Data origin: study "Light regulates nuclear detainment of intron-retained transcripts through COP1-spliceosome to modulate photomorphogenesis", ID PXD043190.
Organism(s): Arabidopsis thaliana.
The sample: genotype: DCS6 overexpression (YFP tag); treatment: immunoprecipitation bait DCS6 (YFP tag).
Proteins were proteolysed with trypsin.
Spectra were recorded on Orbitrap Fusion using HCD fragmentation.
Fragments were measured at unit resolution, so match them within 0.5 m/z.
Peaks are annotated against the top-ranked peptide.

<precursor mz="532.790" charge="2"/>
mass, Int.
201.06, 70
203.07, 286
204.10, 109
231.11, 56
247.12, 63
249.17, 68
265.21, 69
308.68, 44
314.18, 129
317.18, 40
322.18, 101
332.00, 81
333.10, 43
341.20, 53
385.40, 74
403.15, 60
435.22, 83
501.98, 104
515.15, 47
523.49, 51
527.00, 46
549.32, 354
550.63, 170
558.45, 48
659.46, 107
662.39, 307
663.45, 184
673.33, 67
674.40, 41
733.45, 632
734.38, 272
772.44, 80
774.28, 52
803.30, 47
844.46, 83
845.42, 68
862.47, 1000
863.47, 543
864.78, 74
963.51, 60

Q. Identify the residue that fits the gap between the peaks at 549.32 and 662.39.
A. The residue matching the gap of 113.07 is leucine or isoleucine (L/I), residue mass 113.08.

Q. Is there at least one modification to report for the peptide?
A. No, none.

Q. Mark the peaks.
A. 322.18: y2 | 435.22: y3 | 549.32: y4 | 662.39: y5 | 733.45: y6 | 862.47: y7 | 963.51: y8 | 203.07: b2 | 403.15: b4 | 844.46: y7-H2O | 314.18: b3-H2O | 332.00: b3 or y5^2 | 734.38: y6 isotope | 863.47: y7 isotope

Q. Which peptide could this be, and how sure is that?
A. TTEAINLFR
Confidence in the match: confident

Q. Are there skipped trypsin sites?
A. None.